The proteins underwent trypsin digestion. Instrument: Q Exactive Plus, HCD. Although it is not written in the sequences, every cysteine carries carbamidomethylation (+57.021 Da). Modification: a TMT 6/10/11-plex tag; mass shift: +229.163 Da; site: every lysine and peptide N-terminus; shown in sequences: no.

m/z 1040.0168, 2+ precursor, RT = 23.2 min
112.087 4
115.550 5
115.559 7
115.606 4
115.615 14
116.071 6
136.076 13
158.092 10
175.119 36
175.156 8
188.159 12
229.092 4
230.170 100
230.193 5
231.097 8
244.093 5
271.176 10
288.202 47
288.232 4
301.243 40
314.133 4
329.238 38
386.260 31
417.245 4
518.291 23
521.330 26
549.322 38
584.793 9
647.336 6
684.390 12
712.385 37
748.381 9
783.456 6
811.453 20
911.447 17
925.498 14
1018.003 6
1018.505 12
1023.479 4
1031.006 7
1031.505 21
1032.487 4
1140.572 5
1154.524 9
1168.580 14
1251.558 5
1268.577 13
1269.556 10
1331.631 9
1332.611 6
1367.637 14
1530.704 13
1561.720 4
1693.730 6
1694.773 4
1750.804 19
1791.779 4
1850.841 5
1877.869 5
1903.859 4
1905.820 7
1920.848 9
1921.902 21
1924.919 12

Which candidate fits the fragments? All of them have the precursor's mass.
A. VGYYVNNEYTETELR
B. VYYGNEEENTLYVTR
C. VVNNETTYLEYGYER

Answer: A
Matches (b and y ions) = 21 for A, 5 for B and 3 for C.

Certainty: confident, 99%
Ion assignments:
175.119	y1
288.202	y2
417.245	y3
518.291	y4
647.336	y5
748.381	y6
911.447	y7
1154.524	y9
1268.577	y10
1367.637	y11
1530.704	y12
1750.804	y14
329.238	b1
386.260	b2
549.322	b3
712.385	b4
811.453	b5
925.498	b6
1168.580	b8
1331.631	b9
1561.720	b11
158.092	y1-NH3
271.176	y2-NH3
1251.558	y10-NH3
301.243	a1
521.330	a3
684.390	a4
783.456	a5
1031.006	precursor-H2O²⁺
1031.505	precursor-NH3²⁺
229.092	int NN
231.097	int TE
244.093	int NE
112.087	imm R-NH3
136.076	imm Y
230.170	whole tag